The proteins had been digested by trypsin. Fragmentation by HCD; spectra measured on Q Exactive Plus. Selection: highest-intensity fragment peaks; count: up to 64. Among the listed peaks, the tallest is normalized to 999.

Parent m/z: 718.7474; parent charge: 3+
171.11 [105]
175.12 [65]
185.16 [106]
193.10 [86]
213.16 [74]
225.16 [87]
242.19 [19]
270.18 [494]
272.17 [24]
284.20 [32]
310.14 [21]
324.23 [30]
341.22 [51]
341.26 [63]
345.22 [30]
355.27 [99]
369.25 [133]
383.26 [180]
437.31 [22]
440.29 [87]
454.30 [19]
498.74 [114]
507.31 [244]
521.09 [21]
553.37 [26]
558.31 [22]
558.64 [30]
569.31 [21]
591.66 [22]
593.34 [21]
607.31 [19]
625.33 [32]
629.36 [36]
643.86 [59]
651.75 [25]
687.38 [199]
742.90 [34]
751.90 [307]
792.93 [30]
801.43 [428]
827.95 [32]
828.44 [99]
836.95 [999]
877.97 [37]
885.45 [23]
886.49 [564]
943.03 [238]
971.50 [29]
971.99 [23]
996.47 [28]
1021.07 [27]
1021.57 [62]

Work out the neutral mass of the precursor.
The calculation (m/z − 1.00728) × 3 returns 2153.220 Da.

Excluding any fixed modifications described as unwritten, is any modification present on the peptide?
Modifications to report: none.

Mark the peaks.
175.12: y1 +R, 345.22: y3 +LG, 507.31: y9^2+, 643.86: y12^2+ +TGD, 687.38: y13^2+ +S, 751.90: y14^2+ +E, 801.43: y15^2+ +V, 836.95: y16^2+ +A, 886.49: y17^2+ +V, 943.03: y18^2+ +L, 1021.07: y20^2+ +GV, 171.11: b2 +IG, 270.18: b3 +V, 383.26: b4 +L, 553.37: b6 +VA, 792.93: y15-17^2+, 827.95: y16-18^2+, 828.44: y16-17^2+, 877.97: y17-17^2+, 242.19: a3, 355.27: a4, 185.16: internal VL-28, 213.16: internal VL, 284.20: internal LVA, 369.25: internal GVLV, 1021.57: y20^2+ M+1

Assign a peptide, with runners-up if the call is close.
IGVLVAVESTGDKAALRELGR
Assignment confidence: almost certain, 99%
Lower-ranked matches: none in contention

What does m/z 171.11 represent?
m/z 171.11 corresponds to b2, i.e. the first 2 residues (IG), charge 1+.

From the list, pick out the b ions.
b2, b3, b4 and b6.